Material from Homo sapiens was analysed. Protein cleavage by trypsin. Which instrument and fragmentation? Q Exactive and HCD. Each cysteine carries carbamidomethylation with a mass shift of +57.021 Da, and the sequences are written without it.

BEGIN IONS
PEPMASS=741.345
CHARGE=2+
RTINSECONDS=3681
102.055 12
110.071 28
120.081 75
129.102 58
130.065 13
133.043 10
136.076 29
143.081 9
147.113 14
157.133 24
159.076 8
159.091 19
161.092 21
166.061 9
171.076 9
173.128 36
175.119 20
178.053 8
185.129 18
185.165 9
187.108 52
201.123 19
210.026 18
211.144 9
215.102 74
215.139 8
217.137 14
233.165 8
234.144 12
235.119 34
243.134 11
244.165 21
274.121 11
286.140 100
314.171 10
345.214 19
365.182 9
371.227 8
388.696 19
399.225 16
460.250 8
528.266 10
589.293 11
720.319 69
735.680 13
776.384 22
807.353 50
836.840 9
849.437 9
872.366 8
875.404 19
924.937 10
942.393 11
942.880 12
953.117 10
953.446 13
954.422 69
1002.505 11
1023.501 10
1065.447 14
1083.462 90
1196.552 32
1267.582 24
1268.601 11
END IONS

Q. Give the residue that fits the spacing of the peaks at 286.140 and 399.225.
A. The two peaks differ by 113.085; this matches leucine or isoleucine (L/I), residue mass 113.084.

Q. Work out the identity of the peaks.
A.
286.140 → b3+
1083.462 → y8+
120.081 → Imm-F
215.102 → b2+
954.422 → y7+
720.319 → y5+
129.102 → y1-H2O+
187.108 → a2+
807.353 → y6+
1196.552 → y9+
157.133 → internal-AI-CO
1267.582 → y10+
159.091 → Imm-W
185.129 → internal-AI
399.225 → b4+
1065.447 → y8-H2O+
147.113 → y1+
102.055 → Imm-E
243.134 → internal-IE
528.266 → b5+
314.171 → internal-AIE
365.182 → y2+
371.227 → a4+
215.139 → internal-IE-CO

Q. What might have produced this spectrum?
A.
1. DVAIEFSPEEW(+31.99)K: good

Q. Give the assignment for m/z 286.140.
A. m/z 286.140 is b3+: the first 3 residues (DVA), charge 1+.